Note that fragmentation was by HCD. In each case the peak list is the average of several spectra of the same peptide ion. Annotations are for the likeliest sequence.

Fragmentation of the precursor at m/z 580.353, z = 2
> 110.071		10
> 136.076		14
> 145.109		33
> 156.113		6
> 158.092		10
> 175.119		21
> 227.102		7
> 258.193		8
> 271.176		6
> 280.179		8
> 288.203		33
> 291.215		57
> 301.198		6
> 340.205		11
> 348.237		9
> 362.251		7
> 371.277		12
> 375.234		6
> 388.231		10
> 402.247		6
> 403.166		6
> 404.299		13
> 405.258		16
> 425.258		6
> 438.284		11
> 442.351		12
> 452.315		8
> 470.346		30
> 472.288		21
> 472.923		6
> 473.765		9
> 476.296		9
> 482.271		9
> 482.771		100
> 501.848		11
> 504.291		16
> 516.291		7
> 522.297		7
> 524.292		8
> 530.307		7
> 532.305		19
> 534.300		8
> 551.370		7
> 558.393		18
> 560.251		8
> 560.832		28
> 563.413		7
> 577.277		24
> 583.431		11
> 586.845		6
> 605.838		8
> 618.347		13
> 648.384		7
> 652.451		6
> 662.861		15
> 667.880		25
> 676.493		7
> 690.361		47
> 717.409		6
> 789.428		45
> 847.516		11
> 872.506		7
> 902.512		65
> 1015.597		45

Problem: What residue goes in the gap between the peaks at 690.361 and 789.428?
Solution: Gap: 99.067 | Match: valine (V) | Residue mass: 99.068

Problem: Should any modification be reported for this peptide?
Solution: Yes. Modification entry: an iTRAQ 4-plex tag on the N-terminus and carbamidomethylation on C5.

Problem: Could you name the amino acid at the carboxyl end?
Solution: Arginine, R.

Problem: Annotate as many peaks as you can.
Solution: [(175.119, "y1"), (288.203, "y2"), (577.277, "y4"), (690.361, "y5"), (789.428, "y6"), (902.512, "y7"), (258.193, "b1"), (371.277, "b2"), (470.346, "b3"), (583.431, "b4"), (872.506, "b6"), (158.092, "y1-NH3"), (271.176, "y2-NH3"), (560.251, "y4-NH3"), (442.351, "a3"), (403.166, "IC[+57.0215]E internal"), (145.109, "intact tag")]

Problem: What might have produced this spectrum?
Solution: [+144.1021]-LLVIC[+57.0215]ELR, probability 99%

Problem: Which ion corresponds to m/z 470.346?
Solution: m/z 470.346 = b3; the first 3 residues (LLV), charge 1+.

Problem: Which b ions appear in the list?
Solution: b1, b2, b3, b4 and b6.